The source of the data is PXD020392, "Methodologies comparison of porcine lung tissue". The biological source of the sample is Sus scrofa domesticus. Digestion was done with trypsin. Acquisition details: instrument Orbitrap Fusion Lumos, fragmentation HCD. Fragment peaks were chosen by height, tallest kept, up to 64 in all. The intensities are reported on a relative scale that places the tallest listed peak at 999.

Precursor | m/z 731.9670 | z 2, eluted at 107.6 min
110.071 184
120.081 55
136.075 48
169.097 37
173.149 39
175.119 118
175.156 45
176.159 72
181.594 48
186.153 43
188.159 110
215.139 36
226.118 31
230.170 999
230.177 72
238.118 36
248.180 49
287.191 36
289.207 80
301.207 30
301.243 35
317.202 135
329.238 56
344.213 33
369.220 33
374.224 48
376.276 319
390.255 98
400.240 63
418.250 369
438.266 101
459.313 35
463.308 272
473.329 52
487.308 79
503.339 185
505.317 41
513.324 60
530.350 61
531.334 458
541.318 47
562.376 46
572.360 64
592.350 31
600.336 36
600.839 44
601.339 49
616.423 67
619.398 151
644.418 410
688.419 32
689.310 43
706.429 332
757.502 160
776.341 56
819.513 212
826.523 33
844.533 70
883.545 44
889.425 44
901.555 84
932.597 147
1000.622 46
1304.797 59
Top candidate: (+229.16)-STIIISGVSK(+229.16), about even or (+229.16)-STLIISGVSK(+229.16), about even
Measured neutral mass: 1461.919 Da
Marked peaks, taking the likeliest candidate: 376.276 [y1+] | 463.308 [y2+] | 562.376 [y3+] | 619.398 [y4+] | 706.429 [y5+] | 819.513 [y6+] | 932.597 [y7+] | 317.202 [b1+] | 418.250 [b2+] | 531.334 [b3+] | 644.418 [b4+] | 757.502 [b5+] | 844.533 [b6+] | 901.555 [b7+] | 1000.622 [b8+] | 688.419 [y5-H2O+] | 400.240 [b2-H2O+] | 513.324 [b3-H2O+] | 826.523 [b6-H2O+] | 883.545 [b7-H2O+] | 289.207 [a1+] | 390.255 [a2+] | 503.339 [a3+] | 616.423 [a4+] | 215.139 [TI internal] | 230.170 [tag ion]